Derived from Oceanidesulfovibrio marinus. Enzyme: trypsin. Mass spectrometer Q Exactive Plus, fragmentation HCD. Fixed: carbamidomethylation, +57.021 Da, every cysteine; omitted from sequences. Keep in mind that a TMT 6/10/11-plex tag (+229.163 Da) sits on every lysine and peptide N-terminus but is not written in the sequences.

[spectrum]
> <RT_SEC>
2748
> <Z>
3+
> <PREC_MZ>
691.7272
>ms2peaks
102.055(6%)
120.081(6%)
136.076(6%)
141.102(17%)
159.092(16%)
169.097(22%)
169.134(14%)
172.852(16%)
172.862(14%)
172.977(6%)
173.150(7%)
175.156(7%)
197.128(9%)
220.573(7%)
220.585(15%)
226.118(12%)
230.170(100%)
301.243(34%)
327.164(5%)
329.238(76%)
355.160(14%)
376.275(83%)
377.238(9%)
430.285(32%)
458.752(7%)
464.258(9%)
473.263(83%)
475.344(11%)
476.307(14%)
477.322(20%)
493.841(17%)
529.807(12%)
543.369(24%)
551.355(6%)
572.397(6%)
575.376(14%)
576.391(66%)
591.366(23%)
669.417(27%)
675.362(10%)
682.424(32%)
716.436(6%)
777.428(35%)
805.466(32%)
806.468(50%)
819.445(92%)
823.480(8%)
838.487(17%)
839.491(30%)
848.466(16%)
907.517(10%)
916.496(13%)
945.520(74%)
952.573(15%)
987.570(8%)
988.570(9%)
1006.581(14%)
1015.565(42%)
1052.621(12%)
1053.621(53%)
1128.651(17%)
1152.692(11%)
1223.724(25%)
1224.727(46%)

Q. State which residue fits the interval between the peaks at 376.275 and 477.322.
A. The peaks are 101.047 apart, matching threonine (T) with residue mass 101.048.

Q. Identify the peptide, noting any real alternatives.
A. FVVDEPVLPAGENTK
Reliability: almost certain

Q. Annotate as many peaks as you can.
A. imm(E) (102.055) | imm(F) (120.081) | internal PAG (226.118) | tag ion (230.170) | internal PAGE (355.160) | y1 (376.275) | b1 (377.238) | y7-H2O(2+) (464.258) | y7(2+) (473.263) | b2 (476.307) | y2 (477.322) | y8(2+) (529.807) | b3 (575.376) | y3 (591.366) | y5 (777.428) | b5 (819.445) | y6 (848.466) | b6 (916.496) | y7 (945.520) | a7 (987.570) | a7+i (988.570) | b7 (1015.565) | b8 (1128.651)

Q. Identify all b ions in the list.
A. b1, b2, b3, b5, b6, b7 and b8.

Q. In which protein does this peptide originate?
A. DUF342 domain-containing protein (DQK91_02100, A0A6P1ZN70), residues 62 to 76.